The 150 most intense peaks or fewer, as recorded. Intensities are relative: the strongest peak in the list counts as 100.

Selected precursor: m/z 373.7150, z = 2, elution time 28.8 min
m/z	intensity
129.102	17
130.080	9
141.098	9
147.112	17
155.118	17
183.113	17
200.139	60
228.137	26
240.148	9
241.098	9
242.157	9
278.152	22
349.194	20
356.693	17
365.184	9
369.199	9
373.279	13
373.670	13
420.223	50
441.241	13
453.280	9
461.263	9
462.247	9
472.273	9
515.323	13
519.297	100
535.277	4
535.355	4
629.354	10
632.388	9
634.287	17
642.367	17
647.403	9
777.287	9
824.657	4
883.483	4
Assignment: NIVAAMK (confident)
Modified residues: none
Formula: C32H59N9O9S
Mass error: -0.3 ppm
Neutral mass: 745.415 Da
Order not shown by the fragments: none
Labelled peaks: y1 at 147.112 | y2 at 278.152 | y3 at 349.194 | y4 at 420.223 | y5 at 519.297 | y6 at 632.388 | b2 at 228.137 | y1-H2O at 129.102 | a2 at 200.139

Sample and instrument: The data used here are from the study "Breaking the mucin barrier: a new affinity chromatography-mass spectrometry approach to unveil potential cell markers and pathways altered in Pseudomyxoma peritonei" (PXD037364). Species listed for the study: Homo sapiens and Trypanosoma cruzi cruzi. The peptides come from proteins digested with trypsin. Mass spectrometer: TripleTOF 6600.